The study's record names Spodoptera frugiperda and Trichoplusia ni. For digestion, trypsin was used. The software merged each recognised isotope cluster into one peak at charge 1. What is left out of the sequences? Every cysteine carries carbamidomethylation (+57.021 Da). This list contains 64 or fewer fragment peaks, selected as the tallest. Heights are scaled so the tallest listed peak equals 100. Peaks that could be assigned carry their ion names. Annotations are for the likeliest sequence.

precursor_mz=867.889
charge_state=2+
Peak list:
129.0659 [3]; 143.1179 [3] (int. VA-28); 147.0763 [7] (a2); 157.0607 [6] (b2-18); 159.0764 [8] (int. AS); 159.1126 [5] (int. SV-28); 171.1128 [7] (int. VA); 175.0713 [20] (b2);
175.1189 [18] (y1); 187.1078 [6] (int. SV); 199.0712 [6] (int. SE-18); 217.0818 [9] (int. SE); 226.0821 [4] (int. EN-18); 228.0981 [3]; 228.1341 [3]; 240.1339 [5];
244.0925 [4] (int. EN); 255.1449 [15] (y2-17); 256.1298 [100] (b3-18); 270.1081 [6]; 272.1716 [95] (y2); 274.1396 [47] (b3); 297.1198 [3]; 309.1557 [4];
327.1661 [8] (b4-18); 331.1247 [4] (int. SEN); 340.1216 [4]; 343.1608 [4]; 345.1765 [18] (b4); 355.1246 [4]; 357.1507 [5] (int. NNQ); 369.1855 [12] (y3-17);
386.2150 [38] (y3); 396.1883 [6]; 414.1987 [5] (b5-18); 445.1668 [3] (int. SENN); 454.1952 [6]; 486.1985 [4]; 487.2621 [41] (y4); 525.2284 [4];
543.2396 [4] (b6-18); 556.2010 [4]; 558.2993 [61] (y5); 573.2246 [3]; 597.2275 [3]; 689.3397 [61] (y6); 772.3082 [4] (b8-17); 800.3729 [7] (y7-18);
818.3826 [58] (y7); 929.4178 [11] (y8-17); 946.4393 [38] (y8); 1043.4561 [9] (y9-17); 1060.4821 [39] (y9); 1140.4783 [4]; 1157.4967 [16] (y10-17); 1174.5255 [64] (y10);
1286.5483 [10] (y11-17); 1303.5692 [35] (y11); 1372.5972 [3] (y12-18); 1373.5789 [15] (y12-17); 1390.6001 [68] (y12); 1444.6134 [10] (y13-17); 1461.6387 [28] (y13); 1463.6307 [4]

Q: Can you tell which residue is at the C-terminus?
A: Residue: arginine (R).

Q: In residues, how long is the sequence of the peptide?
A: Residue count: 16.

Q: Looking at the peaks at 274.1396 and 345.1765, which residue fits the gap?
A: Difference 71.0369, in line with alanine (A) (residue mass 71.0371).

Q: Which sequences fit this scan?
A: {"SSVASENNQEMATNPR": 0.99}

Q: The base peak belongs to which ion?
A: It is b3-18 at m/z 256.1298: the first 3 residues (SSV), charge 1+ after loss of water.